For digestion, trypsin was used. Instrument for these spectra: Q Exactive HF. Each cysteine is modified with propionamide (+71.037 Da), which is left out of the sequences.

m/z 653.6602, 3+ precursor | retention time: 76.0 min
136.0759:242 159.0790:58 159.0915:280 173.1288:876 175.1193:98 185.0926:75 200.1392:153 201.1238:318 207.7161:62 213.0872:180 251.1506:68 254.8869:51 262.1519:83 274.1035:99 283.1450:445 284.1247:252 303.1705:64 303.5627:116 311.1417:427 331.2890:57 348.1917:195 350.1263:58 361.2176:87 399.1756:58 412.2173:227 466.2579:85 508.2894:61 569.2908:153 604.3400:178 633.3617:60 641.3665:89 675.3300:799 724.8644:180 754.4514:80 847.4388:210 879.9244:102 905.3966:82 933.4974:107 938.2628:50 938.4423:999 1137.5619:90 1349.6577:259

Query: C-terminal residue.
R (arginine).

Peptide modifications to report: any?
None.

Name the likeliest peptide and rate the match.
SIFYVPDAKPSMFDVSR (firm)

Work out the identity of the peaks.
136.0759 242 immonium Y
159.0790 58 none
159.0915 280 none
173.1288 876 a2
175.1193 98 y1
185.0926 75 internal PS
200.1392 153 internal AK
201.1238 318 b2
207.7161 62 none
213.0872 180 internal PD
251.1506 68 none
254.8869 51 none
262.1519 83 y2
274.1035 99 none
283.1450 445 internal FY-28
284.1247 252 internal PDA
303.1705 64 none
303.5627 116 none
311.1417 427 internal FY
331.2890 57 none
348.1917 195 b3
350.1263 58 none
361.2176 87 y3
399.1756 58 none
412.2173 227 internal PDAK
466.2579 85 none
508.2894 61 none
569.2908 153 y10^2
604.3400 178 none
633.3617 60 none
641.3665 89 none
675.3300 799 y12^2
724.8644 180 y13^2
754.4514 80 none
847.4388 210 none
879.9244 102 y15^2
905.3966 82 none
933.4974 107 none
938.2628 50 none
938.4423 999 y8
1137.5619 90 none
1349.6577 259 y12

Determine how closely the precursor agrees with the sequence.
Taking 653.6609 as the calculated m/z, the error equals -1.0 ppm.